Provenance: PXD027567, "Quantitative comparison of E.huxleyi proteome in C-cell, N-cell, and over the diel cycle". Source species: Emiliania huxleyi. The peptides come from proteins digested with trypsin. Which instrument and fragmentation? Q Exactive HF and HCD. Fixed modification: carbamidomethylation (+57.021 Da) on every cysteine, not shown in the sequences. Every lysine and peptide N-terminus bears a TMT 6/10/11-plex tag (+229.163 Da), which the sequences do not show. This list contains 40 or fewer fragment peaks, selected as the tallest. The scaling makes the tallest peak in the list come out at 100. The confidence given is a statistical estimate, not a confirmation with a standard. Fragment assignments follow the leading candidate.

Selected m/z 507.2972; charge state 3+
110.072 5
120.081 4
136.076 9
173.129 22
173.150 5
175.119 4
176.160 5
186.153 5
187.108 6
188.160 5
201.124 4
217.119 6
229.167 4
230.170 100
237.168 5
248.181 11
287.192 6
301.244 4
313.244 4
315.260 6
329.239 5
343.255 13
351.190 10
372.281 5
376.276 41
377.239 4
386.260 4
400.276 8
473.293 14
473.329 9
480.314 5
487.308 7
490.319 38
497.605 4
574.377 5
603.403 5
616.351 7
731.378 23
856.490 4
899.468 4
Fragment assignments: 230.170 tag ion, 376.276 y1, 490.319 y2, 731.378 b5, 473.293 y2-NH3, 400.276 b2, 616.351 b4, 487.308 b3, 287.192 b1, 603.403 y3, 372.281 a2, 899.468 b7-H2O
Putative peptide: GLSEDVSINK [99%]
Chemical formula: C60[13C]8H116N14[15N]2O22
Precursor error: +2.5 ppm
Explained intensity: 59%
Cleavages seen: 8 of 9
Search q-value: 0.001
Residues the ladder does not order: V6-S7